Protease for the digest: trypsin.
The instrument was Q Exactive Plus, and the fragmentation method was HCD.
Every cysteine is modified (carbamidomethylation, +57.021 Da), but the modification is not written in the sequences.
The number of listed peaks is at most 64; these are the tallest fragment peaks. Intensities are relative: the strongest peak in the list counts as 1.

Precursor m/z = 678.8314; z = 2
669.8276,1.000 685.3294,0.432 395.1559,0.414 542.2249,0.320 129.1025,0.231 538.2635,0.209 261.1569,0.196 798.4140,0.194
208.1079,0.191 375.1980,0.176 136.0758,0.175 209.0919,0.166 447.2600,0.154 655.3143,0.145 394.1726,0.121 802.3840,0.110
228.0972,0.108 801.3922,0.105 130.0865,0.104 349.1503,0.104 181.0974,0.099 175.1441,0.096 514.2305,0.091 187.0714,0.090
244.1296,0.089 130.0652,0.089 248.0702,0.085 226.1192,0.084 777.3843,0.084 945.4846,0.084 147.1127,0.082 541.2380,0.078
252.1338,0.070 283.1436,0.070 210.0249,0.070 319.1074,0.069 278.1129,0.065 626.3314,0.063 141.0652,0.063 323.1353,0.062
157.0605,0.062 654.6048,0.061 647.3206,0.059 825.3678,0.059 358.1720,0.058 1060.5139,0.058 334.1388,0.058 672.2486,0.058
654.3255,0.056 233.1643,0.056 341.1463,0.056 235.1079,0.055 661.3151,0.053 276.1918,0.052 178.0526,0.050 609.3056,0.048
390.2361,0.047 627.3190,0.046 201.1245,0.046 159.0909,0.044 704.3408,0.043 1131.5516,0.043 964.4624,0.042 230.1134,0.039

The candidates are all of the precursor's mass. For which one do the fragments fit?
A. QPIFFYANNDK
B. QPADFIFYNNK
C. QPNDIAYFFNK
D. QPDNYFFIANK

B, that is, QPADFIFYNNK.

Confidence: 0.99
Peak identities: {"147.1127": "y1", "261.1569": "y2", "375.1980": "y3", "538.2635": "y4", "685.3294": "y5", "798.4140": "y6", "945.4846": "y7", "1060.5139": "y8", "1131.5516": "y9", "226.1192": "b2", "129.1025": "y1-H2O", "130.0865": "y1-NH3", "244.1296": "y2-NH3", "358.1720": "y3-NH3", "208.1079": "b2-H2O", "209.0919": "b2-NH3", "394.1726": "b4-H2O", "395.1559": "b4-NH3", "541.2380": "b5-H2O", "542.2249": "b5-NH3", "654.3255": "b6-H2O", "655.3143": "b6-NH3", "801.3922": "b7-H2O", "802.3840": "b7-NH3", "964.4624": "b8-H2O", "669.8276": "prec-H2O++", "187.0714": "AD internal", "278.1129": "YN internal", "334.1388": "ADF internal", "136.0758": "imm Y"}